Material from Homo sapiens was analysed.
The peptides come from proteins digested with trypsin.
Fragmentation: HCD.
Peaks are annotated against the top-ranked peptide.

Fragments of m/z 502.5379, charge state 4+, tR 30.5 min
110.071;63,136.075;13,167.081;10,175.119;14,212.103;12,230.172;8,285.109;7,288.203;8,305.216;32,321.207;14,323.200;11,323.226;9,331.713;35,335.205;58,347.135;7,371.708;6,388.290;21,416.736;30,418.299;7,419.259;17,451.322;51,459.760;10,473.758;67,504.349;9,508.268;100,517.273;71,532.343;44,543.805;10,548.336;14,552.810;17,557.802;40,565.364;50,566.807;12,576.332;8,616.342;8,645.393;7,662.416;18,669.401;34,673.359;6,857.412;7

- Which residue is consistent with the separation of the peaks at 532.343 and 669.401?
  The residue matching the gap of 137.058 is histidine (H), residue mass 137.059.

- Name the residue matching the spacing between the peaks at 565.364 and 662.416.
  Peak-to-peak difference 97.052; matches proline (P), residue mass 97.053.

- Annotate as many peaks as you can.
  immonium H = 110.071; immonium Y = 136.075; int(NP) = 212.103; tag ion = 305.216; y3-NH3++ = 323.200; y3++ = 331.713; b3++ = 335.205; b4++ = 416.736; b1 = 419.259; y1 = 451.322; b5++ = 473.758; a2 = 504.349; b6-H2O++ = 508.268; b6++ = 517.273; b2 = 532.343; y2-NH3 = 548.336; b7-H2O++ = 557.802; y2 = 565.364; b7++ = 566.807; b8++ = 616.342; y3-NH3 = 645.393; y3 = 662.416; b3 = 669.401; b9++ = 673.359

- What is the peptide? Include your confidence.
  (tmtpro)-NIHYNSVVNPNK(tmtpro), probability 99%

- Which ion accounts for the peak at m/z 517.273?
  m/z 517.273: b6++, the first 6 residues (NIHYNS), charge 2+.